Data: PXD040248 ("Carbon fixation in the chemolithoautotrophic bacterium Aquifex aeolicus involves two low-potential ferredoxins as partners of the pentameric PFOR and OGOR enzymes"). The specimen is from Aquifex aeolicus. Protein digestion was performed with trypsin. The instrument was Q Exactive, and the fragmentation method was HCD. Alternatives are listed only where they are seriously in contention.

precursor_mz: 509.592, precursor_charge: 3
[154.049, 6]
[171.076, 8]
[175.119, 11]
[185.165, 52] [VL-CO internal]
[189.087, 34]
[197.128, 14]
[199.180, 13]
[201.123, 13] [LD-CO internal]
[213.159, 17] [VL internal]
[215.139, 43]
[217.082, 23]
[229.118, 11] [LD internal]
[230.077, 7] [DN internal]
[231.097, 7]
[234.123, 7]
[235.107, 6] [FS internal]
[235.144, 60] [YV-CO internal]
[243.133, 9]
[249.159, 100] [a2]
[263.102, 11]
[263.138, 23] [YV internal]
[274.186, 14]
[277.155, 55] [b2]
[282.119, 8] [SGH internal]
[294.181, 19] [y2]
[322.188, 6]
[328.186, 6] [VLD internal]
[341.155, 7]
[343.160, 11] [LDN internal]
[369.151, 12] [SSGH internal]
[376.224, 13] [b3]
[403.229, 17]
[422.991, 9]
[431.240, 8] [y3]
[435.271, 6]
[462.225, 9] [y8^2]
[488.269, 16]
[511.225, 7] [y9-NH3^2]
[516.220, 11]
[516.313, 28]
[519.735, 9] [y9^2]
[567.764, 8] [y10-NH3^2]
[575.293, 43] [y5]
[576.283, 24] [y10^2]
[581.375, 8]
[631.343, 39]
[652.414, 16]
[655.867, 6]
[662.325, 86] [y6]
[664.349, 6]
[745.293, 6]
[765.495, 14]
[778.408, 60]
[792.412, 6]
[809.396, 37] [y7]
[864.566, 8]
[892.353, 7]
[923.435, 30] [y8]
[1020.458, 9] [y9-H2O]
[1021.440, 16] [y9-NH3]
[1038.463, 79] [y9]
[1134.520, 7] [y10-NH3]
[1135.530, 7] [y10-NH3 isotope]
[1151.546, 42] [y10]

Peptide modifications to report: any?
None to report.

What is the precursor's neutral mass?
It is 1525.754 Da, since (m/z − 1.00728) × 3 gives that value.

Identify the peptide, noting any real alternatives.
IYVLDNFSSGHFK
Estimated probability: 99%
Likely also present: SETDTEVIAHLIAK (3+), giving 217.082 -> b2; 581.375 -> y5; 652.414 -> y6; 765.495 -> y7; 864.566 -> y8